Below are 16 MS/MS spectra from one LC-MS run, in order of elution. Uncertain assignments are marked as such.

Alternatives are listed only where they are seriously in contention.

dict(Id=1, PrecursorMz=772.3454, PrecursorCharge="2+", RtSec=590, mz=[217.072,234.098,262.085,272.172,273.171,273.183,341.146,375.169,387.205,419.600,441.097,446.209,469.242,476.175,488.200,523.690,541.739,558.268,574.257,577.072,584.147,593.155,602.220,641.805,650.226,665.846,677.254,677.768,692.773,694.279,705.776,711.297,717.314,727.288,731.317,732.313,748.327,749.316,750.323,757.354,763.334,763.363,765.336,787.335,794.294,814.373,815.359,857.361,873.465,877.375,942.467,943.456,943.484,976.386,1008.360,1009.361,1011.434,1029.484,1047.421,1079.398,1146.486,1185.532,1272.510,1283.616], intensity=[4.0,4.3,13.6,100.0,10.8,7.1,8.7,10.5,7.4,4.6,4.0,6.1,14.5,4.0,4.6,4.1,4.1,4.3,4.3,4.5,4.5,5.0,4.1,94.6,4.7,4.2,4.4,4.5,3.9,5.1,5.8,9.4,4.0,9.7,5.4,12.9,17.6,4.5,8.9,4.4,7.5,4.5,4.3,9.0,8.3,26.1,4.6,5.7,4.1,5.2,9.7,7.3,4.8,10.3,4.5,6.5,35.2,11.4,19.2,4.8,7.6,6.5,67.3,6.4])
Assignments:
272.172	y2 +PR
387.205	y3 +D
757.354	y7
814.373	y8 +G
942.467	y9 +K
1185.532	y12 +GAD
641.805	y13²⁺ +P
262.085	b2 +SC[+71.0371]
602.220	b6
787.335	b8 +KG
1272.510	b13
763.334	parent-H2O²⁺
341.146	int PGAD
469.242	int PGADK
Candidate: SC[+71.0371]PGADKGPASDDPR
Assignment confidence: secure
Share of listed intensity explained: 52%

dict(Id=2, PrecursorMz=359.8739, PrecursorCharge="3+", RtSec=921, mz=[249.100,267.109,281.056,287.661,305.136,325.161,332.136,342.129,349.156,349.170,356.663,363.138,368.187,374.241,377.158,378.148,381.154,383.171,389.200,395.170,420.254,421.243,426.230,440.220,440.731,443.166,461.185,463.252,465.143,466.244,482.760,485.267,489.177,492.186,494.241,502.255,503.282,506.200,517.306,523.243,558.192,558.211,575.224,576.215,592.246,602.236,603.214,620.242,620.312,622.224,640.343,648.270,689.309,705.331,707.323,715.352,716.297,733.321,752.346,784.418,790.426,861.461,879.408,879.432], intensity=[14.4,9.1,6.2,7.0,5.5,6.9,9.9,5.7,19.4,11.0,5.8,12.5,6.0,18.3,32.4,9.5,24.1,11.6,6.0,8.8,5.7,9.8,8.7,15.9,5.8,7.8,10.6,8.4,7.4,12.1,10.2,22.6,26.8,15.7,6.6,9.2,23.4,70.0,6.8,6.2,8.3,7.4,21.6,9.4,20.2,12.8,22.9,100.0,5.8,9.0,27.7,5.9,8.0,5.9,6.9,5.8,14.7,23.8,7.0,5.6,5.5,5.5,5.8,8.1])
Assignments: nothing assigned
Candidate: no confident match

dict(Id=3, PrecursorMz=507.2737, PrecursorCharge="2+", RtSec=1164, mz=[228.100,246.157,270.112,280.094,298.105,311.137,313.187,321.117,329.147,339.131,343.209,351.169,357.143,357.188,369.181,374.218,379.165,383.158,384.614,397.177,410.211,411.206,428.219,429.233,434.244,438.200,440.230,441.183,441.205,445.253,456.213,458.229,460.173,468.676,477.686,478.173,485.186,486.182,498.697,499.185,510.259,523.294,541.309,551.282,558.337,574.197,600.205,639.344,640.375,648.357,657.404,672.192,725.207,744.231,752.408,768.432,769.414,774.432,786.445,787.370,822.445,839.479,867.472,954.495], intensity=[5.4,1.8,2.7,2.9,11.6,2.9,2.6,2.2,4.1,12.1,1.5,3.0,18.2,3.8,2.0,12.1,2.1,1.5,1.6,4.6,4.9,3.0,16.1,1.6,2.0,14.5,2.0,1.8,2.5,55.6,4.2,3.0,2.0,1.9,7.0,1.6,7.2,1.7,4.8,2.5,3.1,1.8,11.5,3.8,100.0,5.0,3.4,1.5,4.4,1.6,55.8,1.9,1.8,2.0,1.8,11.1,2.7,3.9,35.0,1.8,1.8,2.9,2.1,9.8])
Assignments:
246.157	y2 +AR
374.218	y3 +Q
445.253	y4 +A
558.337	y5 +I
657.404	y6 +V
786.445	y7 +E
228.100	b3 +S[-18.0106]SA
357.143	b4 +E
456.213	b5 +V
357.188	y3-NH3
428.219	y4-NH3
541.309	y5-NH3
640.375	y6-NH3
768.432	y7-H2O
769.414	y7-NH3
839.479	y8-H2O
339.131	b4-H2O
438.200	b5-H2O
551.282	b6-H2O
329.147	a4
313.187	int IAQ
Candidate: S[-18.0106]SAEVIAQAR
Assignment confidence: uncertain
Alternatives: SS[-18.0106]AEVIAQAR, uncertain

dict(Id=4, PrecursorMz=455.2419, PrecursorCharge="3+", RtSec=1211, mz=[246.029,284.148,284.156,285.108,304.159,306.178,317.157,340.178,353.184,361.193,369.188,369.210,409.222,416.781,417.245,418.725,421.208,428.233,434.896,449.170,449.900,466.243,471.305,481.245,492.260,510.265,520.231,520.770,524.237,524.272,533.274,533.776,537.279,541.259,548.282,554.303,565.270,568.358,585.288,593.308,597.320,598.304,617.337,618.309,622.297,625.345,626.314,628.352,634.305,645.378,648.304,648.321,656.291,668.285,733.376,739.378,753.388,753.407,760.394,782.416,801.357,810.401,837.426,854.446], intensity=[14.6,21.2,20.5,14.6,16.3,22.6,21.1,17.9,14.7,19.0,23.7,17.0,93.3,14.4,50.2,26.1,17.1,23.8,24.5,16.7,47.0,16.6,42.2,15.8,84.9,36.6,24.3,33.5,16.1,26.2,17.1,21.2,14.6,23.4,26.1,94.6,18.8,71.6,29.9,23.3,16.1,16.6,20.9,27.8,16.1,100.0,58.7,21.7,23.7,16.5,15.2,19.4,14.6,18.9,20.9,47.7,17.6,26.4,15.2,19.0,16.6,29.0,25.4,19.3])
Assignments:
304.159	y2 +ER
417.245	y3 +L
554.303	y4 +H
625.345	y5 +A
753.407	y6 +Q
854.446	y7 +T
533.274	y9²⁺ +QT[-18.0106]
510.265	b5
739.378	b7 +TQ
810.401	b8 +A
537.279	y4-NH3
837.426	y7-NH3
418.725	y7-H2O²⁺
524.272	y9-H2O²⁺
409.222	b4-H2O
492.260	b5-H2O
593.308	b6-H2O
782.416	a8
533.776	y9²⁺ 13C
Candidate: QGLQT[-18.0106]TQAHLER
Assignment confidence: favoured
Alternatives: QGLQTT[-18.0106]QAHLER, outside chance

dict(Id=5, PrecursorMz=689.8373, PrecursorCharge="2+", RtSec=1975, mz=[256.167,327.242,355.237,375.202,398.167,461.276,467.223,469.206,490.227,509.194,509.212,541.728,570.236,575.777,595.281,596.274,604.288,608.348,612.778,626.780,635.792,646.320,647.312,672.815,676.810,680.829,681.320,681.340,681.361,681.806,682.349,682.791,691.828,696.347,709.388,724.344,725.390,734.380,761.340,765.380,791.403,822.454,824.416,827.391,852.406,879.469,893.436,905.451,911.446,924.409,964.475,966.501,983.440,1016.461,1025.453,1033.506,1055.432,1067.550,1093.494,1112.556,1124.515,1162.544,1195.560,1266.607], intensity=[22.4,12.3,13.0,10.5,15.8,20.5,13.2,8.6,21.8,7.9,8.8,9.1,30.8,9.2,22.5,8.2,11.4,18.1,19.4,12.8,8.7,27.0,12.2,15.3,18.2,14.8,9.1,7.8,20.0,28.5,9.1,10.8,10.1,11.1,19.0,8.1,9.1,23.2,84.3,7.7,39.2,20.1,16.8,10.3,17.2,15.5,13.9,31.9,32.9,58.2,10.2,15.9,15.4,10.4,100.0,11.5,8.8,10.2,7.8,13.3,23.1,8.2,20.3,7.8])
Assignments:
461.276	y5
709.388	y7 +TF
824.416	y8 +D
893.436	y9 +S[-18.0106]
964.475	y10 +A
595.281	y12-NH3²⁺
398.167	b4-NH3
469.206	b5-NH3
680.829	parent-H2O²⁺
681.320	parent-NH3²⁺
Candidate: TANQAS[-18.0106]DTFSGIGK
Assignment confidence: outside chance

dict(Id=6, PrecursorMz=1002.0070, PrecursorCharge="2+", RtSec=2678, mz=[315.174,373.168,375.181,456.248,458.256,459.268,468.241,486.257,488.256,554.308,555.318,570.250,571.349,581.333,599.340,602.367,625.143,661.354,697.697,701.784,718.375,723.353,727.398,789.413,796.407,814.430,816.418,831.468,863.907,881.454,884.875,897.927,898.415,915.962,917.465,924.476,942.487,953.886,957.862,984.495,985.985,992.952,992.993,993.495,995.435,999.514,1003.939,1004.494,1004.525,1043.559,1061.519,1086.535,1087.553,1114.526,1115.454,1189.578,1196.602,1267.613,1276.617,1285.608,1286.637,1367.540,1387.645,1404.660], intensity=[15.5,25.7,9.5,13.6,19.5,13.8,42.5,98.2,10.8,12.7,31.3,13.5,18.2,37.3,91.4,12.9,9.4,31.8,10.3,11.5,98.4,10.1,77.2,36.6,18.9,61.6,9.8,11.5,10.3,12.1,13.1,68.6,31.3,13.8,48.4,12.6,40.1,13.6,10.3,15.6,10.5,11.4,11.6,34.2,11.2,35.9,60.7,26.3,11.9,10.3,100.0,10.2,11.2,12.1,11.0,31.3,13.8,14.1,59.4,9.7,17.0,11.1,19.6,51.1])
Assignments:
661.354	y6
718.375	y7 +G
789.413	y8 +A
917.465	y9 +Q
1004.494	y10 +S
1061.519	y11 +G
1189.578	y12 +Q
1276.617	y13 +S
1404.660	y14 +Q
915.962	y18²⁺
373.168	b4
486.257	b5 +L
599.340	b6 +L
727.398	b7 +Q
814.430	b8 +S
942.487	b9 +Q
999.514	b10 +G
1086.535	b11 +S
1387.645	y14-NH3
468.241	b5-H2O
581.333	b6-H2O
796.407	b8-H2O
924.476	b9-H2O
1196.602	b12-H2O
1267.613	b13-H2O
992.993	parent-H2O²⁺
993.495	parent-NH3²⁺
Candidate: TAAELLQSQGSQAGGS[+27.9949]QTLK
Assignment confidence: uncertain
Alternatives: TAAELLQSQGSQAGGSQT[+27.9949]LK, outside chance

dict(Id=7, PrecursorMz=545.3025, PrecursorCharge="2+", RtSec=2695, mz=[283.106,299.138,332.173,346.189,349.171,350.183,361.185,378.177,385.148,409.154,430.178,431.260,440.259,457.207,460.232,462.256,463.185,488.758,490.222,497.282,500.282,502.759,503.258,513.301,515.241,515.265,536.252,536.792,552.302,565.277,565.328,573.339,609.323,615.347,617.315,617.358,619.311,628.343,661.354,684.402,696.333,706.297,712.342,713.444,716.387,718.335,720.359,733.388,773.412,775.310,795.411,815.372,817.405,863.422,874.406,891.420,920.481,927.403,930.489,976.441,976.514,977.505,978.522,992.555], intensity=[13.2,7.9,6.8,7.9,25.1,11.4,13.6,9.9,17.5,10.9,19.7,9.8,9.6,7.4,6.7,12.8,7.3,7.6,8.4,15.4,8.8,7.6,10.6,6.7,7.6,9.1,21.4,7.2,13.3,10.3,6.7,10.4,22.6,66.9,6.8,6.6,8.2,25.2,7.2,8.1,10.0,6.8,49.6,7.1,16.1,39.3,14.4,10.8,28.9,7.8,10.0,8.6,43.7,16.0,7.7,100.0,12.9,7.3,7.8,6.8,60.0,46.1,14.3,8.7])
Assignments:
349.171	y3 +SDK
462.256	y4 +L
609.323	y5 +F
863.422	y8 +S[-18.0106]GQ
976.514	y9 +I
488.758	y9²⁺
628.343	b6
720.359	y6-NH3
Candidate: IIS[-18.0106]GQFLSDK
Assignment confidence: probable
Share of listed intensity explained: 18%

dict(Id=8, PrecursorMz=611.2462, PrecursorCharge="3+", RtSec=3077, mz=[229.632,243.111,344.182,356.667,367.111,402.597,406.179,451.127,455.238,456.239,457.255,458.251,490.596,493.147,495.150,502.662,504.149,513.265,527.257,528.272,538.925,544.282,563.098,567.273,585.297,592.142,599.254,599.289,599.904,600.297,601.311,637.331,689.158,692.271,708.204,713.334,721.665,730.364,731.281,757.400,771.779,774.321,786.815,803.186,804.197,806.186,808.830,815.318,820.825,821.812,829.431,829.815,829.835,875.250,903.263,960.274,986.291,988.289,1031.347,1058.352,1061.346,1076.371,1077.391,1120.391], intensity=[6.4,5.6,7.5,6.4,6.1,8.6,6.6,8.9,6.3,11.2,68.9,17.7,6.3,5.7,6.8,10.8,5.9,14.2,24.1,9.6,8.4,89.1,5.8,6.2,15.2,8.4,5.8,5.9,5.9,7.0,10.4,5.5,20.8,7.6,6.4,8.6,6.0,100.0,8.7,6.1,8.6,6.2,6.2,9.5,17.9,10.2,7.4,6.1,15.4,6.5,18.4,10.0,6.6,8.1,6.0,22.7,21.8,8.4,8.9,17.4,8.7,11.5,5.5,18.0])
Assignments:
457.255	y4
544.282	y5 +S
730.364	y6 +W
829.431	y7 +V
599.254	y10²⁺ +D[+52.9115]VT
243.111	b2 +NQ
406.179	b3 +Y
803.186	b6 +DND[+52.9115]
527.257	y5-NH3
713.334	y6-NH3
786.815	y13-NH3²⁺
986.291	b8-NH3
Candidate: NQYDNDVTVWSPQGR plus an iron(III) ion in place of three protons (+52.911 Da), site not determined
Assignment confidence: probable

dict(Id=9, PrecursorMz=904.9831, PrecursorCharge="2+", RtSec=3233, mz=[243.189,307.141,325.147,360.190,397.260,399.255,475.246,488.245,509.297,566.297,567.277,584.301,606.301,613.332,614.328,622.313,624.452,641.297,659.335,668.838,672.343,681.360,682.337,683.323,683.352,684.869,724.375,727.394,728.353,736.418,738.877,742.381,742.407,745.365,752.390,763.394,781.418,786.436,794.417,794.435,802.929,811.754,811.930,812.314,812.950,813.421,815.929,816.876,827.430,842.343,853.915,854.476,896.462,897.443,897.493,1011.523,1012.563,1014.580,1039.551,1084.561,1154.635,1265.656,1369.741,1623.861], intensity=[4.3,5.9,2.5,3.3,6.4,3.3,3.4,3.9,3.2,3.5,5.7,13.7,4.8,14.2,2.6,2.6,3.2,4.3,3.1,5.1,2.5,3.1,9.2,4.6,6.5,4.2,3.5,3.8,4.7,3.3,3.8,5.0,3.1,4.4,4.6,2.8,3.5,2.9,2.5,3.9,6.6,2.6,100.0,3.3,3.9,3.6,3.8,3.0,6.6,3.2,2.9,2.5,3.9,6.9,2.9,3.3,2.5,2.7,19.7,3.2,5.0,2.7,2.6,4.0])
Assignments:
397.260	y3 +HLK
613.332	y5 +SE
854.476	y7 +QL
1039.551	y9 +GQ
763.394	y14²⁺
811.930	y15²⁺ +P
827.430	b9
802.929	y15-H2O²⁺
752.390	b8-H2O
1265.656	b13-H2O
896.462	parent-NH3²⁺
Candidate: SVPGTSQLGQQLSEHLK
Assignment confidence: favoured

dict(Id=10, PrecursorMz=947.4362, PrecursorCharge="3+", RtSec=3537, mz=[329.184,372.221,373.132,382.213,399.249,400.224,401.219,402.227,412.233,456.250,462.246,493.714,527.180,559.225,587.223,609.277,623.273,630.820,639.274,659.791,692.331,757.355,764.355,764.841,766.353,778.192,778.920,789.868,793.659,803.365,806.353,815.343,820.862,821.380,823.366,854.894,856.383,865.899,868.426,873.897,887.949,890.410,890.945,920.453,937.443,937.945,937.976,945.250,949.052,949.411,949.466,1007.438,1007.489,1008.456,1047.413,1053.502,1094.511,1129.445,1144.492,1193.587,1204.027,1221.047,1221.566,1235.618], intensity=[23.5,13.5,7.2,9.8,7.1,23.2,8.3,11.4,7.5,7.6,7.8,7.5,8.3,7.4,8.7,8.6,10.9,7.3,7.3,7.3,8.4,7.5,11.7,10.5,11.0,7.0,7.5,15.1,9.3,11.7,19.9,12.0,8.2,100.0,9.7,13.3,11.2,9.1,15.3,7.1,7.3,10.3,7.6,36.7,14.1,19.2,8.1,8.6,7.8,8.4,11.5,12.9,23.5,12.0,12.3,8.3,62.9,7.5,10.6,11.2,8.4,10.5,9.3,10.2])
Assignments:
764.355	y7
821.380	y8 +G
920.453	y9 +V
1007.489	y10 +S
1094.511	y11 +S
1193.587	y12 +V
1221.047	y24²⁺
329.184	b4
400.224	b5 +A
1144.492	b12
803.365	y8-H2O
789.868	y16-NH3²⁺
382.213	b5-H2O
Candidate: SAGLAPDC[+71.0371]EASATAETTVSSVGTC[+71.0371]E[+14.0157]AAGK
Assignment confidence: outside chance

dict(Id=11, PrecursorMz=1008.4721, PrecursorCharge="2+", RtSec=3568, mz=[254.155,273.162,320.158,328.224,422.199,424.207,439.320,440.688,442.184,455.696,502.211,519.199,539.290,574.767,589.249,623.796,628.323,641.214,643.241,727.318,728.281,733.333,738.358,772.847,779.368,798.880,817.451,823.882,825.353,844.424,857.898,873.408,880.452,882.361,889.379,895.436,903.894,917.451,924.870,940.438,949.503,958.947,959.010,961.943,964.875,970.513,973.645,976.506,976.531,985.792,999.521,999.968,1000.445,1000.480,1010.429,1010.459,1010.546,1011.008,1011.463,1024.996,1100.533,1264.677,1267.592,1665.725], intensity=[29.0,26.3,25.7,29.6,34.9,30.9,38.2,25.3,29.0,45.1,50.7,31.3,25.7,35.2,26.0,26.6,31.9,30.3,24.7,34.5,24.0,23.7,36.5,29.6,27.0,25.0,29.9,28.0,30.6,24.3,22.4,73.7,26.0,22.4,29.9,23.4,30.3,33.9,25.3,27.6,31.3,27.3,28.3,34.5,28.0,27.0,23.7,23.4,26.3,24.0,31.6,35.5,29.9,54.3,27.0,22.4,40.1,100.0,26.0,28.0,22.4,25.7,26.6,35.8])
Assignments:
857.898	y16²⁺
502.211	b5
1267.592	b11
798.880	b15²⁺
844.424	y9-H2O
999.968	parent-NH3²⁺
Candidate: TAEEAISHEWISGNAASDK
Assignment confidence: outside chance

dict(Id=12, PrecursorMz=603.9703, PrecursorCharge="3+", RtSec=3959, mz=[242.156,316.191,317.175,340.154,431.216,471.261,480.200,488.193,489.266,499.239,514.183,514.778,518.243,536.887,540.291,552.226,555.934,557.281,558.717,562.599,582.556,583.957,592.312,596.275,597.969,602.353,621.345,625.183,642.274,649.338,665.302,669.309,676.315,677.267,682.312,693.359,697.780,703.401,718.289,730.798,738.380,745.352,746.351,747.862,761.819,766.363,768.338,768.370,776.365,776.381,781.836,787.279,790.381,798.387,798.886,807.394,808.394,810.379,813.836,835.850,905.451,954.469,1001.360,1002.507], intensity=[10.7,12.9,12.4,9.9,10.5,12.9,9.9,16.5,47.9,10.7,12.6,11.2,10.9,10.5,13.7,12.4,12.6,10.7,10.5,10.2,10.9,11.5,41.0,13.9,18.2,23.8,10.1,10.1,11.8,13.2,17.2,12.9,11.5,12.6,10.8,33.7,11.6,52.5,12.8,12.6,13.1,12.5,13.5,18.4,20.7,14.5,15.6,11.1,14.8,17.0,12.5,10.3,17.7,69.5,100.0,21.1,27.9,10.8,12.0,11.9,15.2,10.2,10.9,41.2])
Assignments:
489.266	y4
602.353	y5 +I
703.401	y6 +T
1002.507	y9 +PSD
747.862	y13²⁺
798.387	y14²⁺ +T
316.191	b3 +TIT
808.394	b7
905.451	b8 +P
471.261	y4-H2O
557.281	y10-H2O²⁺
682.312	y12-H2O²⁺
790.381	b7-H2O
597.969	parent-H2O³⁺
798.886	y14²⁺ 13C
Candidate: TITLEVEPSDTIENVK, carrying a sodium ion in place of a proton (+21.982 Da) at an undetermined site
Assignment confidence: uncertain

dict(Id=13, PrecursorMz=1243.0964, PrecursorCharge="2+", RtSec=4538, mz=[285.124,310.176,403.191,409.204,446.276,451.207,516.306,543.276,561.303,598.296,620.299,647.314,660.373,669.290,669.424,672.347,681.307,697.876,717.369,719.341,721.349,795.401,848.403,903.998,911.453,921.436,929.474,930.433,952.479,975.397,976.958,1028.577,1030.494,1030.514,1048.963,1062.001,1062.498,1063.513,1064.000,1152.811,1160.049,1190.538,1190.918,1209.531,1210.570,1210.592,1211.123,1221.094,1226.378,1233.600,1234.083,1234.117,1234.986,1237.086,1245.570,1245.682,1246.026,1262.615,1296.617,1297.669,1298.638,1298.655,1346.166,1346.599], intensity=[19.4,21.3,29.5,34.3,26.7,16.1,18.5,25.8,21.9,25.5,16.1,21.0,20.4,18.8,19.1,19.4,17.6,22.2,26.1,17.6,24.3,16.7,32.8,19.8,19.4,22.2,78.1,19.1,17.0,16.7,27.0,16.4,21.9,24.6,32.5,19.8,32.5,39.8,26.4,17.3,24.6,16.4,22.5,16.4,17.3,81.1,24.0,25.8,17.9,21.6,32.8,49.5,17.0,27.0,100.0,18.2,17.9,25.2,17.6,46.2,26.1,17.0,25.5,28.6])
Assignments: nothing assigned
Candidate: unassigned

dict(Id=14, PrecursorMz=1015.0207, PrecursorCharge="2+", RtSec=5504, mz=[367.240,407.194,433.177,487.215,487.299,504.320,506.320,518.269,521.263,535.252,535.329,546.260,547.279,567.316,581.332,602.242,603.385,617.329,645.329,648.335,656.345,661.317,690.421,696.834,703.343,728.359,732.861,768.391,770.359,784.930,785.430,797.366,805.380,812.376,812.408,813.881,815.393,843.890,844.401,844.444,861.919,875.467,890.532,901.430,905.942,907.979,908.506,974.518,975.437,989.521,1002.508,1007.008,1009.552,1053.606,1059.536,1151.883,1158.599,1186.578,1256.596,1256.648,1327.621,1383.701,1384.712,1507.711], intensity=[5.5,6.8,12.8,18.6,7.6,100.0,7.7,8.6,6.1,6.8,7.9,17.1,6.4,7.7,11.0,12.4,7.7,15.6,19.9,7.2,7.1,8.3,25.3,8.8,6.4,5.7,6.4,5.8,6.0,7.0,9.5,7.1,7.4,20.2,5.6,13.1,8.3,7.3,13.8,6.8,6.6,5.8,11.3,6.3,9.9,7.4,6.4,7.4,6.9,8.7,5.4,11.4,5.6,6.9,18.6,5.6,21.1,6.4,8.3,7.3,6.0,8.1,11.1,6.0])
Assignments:
504.320	y4
603.385	y5 +V
690.421	y6 +S
890.532	y8 +SI
1053.606	y9 +Y
1383.701	y12 +ENS
433.177	b4
546.260	b5 +L
645.329	b6 +V
975.437	b9 +ENS
487.299	y4-NH3
581.332	b6-CH4SO
1507.711	b14-NH3
518.269	a5
617.329	a6
1384.712	y12 13C
Candidate: M[+15.9949]VADLVENSYSISVPIFK at M+1
Assignment confidence: uncertain
Alternatives: M[+15.9949]VADLVEN[+0.9840]SYSISVPIFK, uncertain

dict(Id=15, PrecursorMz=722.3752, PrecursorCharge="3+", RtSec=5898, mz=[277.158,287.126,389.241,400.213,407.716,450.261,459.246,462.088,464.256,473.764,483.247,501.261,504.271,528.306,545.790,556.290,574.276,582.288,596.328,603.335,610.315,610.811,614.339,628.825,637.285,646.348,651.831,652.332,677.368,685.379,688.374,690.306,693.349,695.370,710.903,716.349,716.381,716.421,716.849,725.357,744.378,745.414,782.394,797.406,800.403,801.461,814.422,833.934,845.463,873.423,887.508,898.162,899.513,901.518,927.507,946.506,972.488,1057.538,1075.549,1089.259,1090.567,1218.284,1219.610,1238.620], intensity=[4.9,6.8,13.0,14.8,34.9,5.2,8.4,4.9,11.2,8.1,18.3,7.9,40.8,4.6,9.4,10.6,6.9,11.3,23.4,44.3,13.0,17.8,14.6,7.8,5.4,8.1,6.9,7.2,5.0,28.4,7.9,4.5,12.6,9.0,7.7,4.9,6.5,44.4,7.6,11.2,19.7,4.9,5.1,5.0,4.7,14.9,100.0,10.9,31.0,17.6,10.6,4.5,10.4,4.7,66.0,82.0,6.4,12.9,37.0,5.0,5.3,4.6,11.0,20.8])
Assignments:
389.241	y3 +IEK
504.271	y4 +D
603.335	y5 +V
716.421	y6 +L
845.463	y7 +E
946.506	y8 +T
473.764	y8²⁺
1075.549	y9 +E
1238.620	y10 +Y
501.261	b4
614.339	b5 +I
685.379	b6 +A
814.422	b7 +E
407.716	b7²⁺
927.507	b8 +I
464.256	b8²⁺
1090.567	b9 +Y
545.790	b9²⁺
1219.610	b10 +E
610.315	b10²⁺
725.357	b12²⁺ +TE
1057.538	y9-H2O
610.811	y10-H2O²⁺
483.247	b4-H2O
596.328	b5-H2O
651.831	b11-H2O²⁺
716.349	b12-H2O²⁺
899.513	a8
716.381	parent-H2O³⁺
652.332	b11-H2O²⁺ 13C
716.849	b12-H2O²⁺ 13C
Candidate: [+26.0157]-HHISIAEIYETELVDIEK
Assignment confidence: uncertain

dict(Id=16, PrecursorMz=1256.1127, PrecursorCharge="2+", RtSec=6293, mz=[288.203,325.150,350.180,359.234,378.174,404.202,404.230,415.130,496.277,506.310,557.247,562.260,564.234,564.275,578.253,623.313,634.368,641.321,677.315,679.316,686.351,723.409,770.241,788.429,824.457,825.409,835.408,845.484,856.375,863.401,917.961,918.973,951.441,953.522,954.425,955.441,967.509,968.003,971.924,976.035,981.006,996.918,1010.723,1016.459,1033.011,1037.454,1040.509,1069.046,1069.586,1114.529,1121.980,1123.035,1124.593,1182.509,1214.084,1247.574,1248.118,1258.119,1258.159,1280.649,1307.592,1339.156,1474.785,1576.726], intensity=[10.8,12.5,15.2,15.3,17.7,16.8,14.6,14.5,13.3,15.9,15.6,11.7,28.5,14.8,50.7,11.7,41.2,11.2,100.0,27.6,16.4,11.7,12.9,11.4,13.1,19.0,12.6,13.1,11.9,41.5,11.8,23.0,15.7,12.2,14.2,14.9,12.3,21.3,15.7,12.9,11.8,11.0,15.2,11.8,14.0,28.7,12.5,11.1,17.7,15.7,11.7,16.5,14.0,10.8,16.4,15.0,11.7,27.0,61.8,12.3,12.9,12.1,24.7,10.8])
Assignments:
288.203	y2 +LR
359.234	y3 +A
506.310	y4 +F
634.368	y5 +Q
1474.785	y13
917.961	y15²⁺ +WC[+71.0371]
967.509	y16²⁺ +V
378.174	b3 +C[+47.9847]LI
578.253	b5 +AE
677.315	b6 +V
863.401	b7 +W
1037.454	b8 +C[+71.0371]
350.180	a3
835.408	a7
968.003	y16²⁺ 13C
Candidate: C[+47.9847]LIAEVWC[+71.0371]PVTDLDSIQFALR
Assignment confidence: outside chance

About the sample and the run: Taxonomy: Homo sapiens. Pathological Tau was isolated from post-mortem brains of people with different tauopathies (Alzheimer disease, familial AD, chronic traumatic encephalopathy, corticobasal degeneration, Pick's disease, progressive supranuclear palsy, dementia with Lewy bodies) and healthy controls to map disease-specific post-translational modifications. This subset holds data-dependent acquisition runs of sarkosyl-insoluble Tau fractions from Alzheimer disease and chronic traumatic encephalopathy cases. Sample details: material: cerebral cortex; clinical group: chronic traumatic encephalopathy; extract: sarkosyl-insoluble fraction. Protease for the digest: trypsin. Acquisition was done on timsTOF Pro.